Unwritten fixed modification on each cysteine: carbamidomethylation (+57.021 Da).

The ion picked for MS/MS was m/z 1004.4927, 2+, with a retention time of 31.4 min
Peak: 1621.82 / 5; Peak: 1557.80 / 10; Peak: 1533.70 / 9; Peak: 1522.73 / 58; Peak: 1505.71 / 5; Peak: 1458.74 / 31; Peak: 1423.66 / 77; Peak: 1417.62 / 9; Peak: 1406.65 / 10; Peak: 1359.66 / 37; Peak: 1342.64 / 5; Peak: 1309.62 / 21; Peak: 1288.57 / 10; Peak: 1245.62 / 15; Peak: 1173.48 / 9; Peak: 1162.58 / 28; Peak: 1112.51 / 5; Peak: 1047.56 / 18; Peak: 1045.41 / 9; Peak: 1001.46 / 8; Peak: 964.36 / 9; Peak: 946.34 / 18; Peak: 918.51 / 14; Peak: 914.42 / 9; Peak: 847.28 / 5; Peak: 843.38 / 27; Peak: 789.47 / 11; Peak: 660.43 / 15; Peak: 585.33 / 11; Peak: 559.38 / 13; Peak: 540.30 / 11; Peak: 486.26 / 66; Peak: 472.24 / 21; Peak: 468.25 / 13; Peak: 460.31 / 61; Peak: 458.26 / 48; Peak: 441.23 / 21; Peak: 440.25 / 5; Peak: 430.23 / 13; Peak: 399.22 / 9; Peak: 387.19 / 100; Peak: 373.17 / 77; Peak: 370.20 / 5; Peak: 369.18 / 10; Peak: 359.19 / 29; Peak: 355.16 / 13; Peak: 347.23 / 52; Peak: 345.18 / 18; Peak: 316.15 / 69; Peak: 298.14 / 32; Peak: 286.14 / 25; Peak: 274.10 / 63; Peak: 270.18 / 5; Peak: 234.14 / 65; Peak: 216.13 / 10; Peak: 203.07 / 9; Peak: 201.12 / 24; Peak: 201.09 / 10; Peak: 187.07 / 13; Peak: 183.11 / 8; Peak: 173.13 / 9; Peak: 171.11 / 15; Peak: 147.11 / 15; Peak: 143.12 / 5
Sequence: LSDAVVNM[Oxidation]DEEETVLLSK
Confidence: very strong
Mods: oxidation on M8; Formula: C84H142N20O34S; Bonds covered: 16 of 17; Taxon: Acetivibrio thermocellus; Observed mass: 2006.971 Da; Stretches of unproven order: L1-S2
Fragment ions: 143.12 is internal AV-CO | 147.11 is y1 | 171.11 is internal AV | 173.13 is a2 | 183.11 is b2-H2O | 187.07 is internal DA | 201.12 is b2 | 203.07 is internal SD | 216.13 is y2-H2O | 234.14 is y2 | 270.18 is internal AVV | 274.10 is internal SDA | 286.14 is internal DAV | 298.14 is b3-H2O | 316.15 is b3 | 347.23 is y3 | 359.19 is a4 | 369.18 is b4-H2O | 373.17 is internal SDAV | 387.19 is b4 | 458.26 is a5 | 460.31 is y4 | 468.25 is b5-H2O | 486.26 is b5 | 559.38 is y5 | 585.33 is b6 | 660.43 is y6 | 789.47 is y7 | 918.51 is y8 | 1047.56 is y9 | 1162.58 is y10 | 1245.62 is y11-CH4SO | 1309.62 is y11 | 1359.66 is y12-CH4SO | 1406.65 is y12-NH3 | 1423.66 is y12 | 1458.74 is y13-CH4SO | 1505.71 is y13-NH3 | 1522.73 is y13 | 1557.80 is y14-CH4SO

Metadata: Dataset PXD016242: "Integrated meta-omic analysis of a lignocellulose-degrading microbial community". For digestion, trypsin was used. Spectra from Q Exactive, fragmentation method HCD.